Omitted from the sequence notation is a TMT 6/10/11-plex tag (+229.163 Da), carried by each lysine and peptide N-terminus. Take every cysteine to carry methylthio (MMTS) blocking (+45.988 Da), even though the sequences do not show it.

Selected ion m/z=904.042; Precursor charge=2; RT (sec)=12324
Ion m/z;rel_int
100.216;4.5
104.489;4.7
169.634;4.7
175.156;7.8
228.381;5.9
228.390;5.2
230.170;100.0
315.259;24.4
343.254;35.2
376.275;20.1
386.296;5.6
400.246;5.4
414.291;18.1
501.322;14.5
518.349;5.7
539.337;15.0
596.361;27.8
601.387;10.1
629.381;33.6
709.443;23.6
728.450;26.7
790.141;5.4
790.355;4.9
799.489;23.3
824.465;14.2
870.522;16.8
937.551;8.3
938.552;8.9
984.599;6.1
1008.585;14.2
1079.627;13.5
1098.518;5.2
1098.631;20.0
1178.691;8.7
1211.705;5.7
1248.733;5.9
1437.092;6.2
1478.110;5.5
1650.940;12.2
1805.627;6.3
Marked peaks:
ion	m/z
y1 +K	376.275
y2 +Y	539.337
y3 +G	596.361
y4 +L	709.443
y5 +D	824.465
y6 +L	937.551
y7 +A	1008.585
y8 +A	1079.627
y9 +V	1178.691
b1 +I	343.254
b2 +A	414.291
b3 +S	501.322
b4 +Q	629.381
b5 +V	728.450
b6 +A	799.489
b7 +A	870.522
b9 +LD	1098.631
a1	315.259
a2	386.296
a4	601.387
intact tag	230.170
y6+i	938.552
Proposed peptides:
#1 IASQVAALDLGYK, 99%
PTMs: only the fixed ones; Chemical formula: C77[13C]8H141N17[15N]2O23; Bond coverage: 12 of 12; Source protein: NADH-ubiquinone oxidoreductase 75 kDa subunit, mitochondrial (NDUFS1, G1T359); Species: Oryctolagus cuniculus; Precursor neutral mass: 1806.069 Da; Residues whose order the peaks leave open: none

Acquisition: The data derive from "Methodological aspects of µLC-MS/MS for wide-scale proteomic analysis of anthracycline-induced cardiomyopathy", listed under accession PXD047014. Sample species: Oryctolagus cuniculus. The study tests whether microflow LC-MS/MS can replace nanoflow LC-MS/MS for deep TMT-based proteomics, applied to rabbit left ventricular myocardium from severe daunorubicin-induced cardiomyopathy. Three daunorubicin-treated and three saline control rabbits were TMT-labelled, pooled, and analysed after 1D or 2D (high-pH fractionation) separation. Experimental condition: strain: New Zealand White; material: left ventricular myocardium; tmt channels: daunorubicin-treated and saline control, 3 animals each. The proteins were cleaved with trypsin. MS/MS on Q Exactive, fragmentation by HCD.